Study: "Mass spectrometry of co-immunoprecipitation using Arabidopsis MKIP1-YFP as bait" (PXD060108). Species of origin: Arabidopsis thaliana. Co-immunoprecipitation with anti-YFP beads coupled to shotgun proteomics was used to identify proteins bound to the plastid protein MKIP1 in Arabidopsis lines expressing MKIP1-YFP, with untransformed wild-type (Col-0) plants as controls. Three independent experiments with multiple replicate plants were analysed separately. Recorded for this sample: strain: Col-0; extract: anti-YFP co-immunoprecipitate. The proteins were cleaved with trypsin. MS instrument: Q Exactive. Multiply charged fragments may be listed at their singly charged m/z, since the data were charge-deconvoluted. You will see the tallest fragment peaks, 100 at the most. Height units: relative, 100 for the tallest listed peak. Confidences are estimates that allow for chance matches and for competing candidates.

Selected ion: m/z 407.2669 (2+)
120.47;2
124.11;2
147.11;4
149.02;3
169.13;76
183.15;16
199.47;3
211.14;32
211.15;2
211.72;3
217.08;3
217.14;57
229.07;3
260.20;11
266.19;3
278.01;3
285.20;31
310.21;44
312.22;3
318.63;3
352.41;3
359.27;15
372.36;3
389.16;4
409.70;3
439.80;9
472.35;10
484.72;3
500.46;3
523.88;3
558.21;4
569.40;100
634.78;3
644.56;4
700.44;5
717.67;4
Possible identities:
  LMPLVLK (0.99)
Precursor error: -0.2 ppm
Matched intensity: 67%
Bonds covered: 6 of 6
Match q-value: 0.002
Order taken from the database: none
Interpreted peaks: y5 = 569.40, a2 = 217.14, internal PLV = 310.21, internal PL = 211.14, y5 2+ = 285.20, internal PL-CO = 183.15, y3 = 359.27, y2 = 260.20, y4 = 472.35, y6 = 700.44, y1 = 147.11